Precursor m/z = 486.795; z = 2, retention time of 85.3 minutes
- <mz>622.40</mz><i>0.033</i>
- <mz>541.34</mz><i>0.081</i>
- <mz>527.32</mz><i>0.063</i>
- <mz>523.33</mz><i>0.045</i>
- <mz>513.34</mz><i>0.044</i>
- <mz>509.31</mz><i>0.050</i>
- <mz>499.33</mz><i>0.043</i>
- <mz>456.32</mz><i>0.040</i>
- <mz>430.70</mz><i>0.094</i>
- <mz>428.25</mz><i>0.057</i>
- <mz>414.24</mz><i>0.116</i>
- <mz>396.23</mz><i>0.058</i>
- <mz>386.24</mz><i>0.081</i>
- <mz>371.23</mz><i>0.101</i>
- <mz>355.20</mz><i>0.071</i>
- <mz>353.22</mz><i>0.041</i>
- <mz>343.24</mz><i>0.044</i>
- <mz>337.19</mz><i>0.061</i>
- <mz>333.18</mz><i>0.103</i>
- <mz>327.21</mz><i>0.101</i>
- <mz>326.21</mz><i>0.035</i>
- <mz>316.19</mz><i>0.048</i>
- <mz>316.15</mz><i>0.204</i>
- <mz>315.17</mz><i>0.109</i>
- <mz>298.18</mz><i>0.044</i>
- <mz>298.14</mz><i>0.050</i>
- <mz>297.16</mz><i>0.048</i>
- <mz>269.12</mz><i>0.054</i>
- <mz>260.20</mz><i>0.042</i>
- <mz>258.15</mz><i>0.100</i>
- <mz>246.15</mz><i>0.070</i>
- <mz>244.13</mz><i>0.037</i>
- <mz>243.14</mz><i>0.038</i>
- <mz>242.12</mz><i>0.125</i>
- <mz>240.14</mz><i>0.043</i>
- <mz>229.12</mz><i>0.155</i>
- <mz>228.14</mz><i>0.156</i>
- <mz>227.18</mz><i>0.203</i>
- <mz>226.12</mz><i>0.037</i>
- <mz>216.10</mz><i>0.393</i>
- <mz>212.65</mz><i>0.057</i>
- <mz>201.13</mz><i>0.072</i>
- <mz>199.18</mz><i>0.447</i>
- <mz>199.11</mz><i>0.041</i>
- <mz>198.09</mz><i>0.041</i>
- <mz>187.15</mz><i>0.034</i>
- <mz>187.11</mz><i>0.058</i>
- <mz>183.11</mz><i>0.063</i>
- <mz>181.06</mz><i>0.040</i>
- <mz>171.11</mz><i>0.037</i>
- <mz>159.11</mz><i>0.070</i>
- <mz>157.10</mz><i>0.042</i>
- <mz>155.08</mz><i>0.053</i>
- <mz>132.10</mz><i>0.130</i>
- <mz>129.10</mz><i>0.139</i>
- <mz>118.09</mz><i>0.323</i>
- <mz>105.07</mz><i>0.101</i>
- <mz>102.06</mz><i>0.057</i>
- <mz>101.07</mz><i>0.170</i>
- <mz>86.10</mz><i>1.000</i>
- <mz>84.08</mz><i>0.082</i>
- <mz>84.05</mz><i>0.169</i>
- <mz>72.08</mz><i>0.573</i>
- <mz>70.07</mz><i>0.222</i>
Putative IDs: {"ILSGIGVSQV": "confident, 98%"}
Mods: none
Calculated monoisotopic mass: 971.5651 Da
Share of listed intensity explained: 74%
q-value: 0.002
Residues whose order the peaks leave open: S3-G4, I5-G6
Assigned peaks: V immonium 72.08, Q-17 immonium 84.05, L/I immonium 86.10, Q immonium 101.07, y1 118.09, internal-GV-28 129.10, internal-GV 157.10, internal-VS-28 159.11, internal-GI 171.11, internal-LS-18 183.11, internal-VS 187.11, internal-SQ-18 198.09, a2 199.18, internal-LS 201.13, internal-SQ 216.10, internal-GVS-18 226.12, b2 227.18, y2-18 228.14, y2-17 229.12, internal-LSG-18 240.14, internal-GVS 244.13, y2 246.15, internal-LSG 258.15, y3-18 315.17, y3-17 316.15, internal-GIGV 327.21, y3 333.18, a4 343.24, b4-18 353.22, b4 371.23, y4-18 414.24, a6 513.34, b6-18 523.33, b6 541.34, b7-18 622.40

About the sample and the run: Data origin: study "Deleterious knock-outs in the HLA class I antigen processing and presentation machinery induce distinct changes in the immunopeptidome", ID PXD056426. The material is from Homo sapiens. There was no protease digestion in this experiment. Instrument: Q Exactive HF; fragmentation: HCD.